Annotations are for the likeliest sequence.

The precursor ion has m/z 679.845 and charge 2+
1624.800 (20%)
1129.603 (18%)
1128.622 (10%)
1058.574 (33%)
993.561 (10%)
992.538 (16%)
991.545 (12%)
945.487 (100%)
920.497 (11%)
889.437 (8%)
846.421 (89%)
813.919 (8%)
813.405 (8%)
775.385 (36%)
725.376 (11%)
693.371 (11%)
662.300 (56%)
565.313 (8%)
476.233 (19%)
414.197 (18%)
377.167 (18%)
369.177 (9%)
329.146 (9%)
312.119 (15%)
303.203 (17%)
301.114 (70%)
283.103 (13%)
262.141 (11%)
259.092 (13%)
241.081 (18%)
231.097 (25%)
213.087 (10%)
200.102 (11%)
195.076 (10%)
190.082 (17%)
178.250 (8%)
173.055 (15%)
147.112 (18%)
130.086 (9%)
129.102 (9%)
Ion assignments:
y_1 147.112
y_2 262.141
y_3 377.167
y_4 476.233
y_6 662.300
y_7 775.385
y_8 846.421
y_9 945.487
y_10 1058.574
b_2 173.055
b_3 301.114
b_4 414.197
y_1-H2O 129.102
y_1-NH3 130.086
b_3-H2O 283.103
Best match: DGQIVAIGEVDDK (near certain)
Elemental formula: C57H95N15O23
Monoisotopic mass: 1357.6725 Da
Backbone bonds with an ion: 10 of 12
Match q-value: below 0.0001
Observed mass: 1357.675 Da

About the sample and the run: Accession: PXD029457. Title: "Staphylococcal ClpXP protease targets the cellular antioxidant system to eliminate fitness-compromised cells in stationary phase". The sample comes from Staphylococcus aureus. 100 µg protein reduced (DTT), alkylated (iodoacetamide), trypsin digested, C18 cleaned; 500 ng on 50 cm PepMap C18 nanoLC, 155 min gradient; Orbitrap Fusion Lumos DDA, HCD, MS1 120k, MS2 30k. Protease for the digest: trypsin. Spectrometer: Orbitrap Fusion Lumos.